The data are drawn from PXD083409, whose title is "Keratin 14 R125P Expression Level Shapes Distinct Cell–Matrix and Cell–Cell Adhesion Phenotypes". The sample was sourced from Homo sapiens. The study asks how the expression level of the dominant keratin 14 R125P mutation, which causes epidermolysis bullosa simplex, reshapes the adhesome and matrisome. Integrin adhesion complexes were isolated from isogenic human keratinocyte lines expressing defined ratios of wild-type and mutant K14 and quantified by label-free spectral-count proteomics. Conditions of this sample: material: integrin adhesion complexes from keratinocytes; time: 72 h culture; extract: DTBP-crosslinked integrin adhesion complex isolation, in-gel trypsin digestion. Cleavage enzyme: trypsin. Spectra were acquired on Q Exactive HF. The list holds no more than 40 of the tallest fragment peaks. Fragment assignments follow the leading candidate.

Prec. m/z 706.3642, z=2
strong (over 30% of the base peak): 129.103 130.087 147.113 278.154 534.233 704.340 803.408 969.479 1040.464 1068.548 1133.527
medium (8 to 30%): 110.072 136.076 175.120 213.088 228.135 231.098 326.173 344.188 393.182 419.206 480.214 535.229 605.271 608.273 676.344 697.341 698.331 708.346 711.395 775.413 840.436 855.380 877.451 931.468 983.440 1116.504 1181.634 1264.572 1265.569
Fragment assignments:
| m/z | ion |
|---|---|
| 175.120 | y1 |
| 711.395 | y6 |
| 840.436 | y7 |
| 969.479 | y8 |
| 1068.548 | y9 |
| 1181.634 | y10 |
| 231.098 | b2 |
| 213.088 | b2-H2O |
| 326.173 | b3-H2O |
| 110.072 | immonium H |
Sequences that fit:
- [+42.0106]-TSLVEEAEKHAR 65%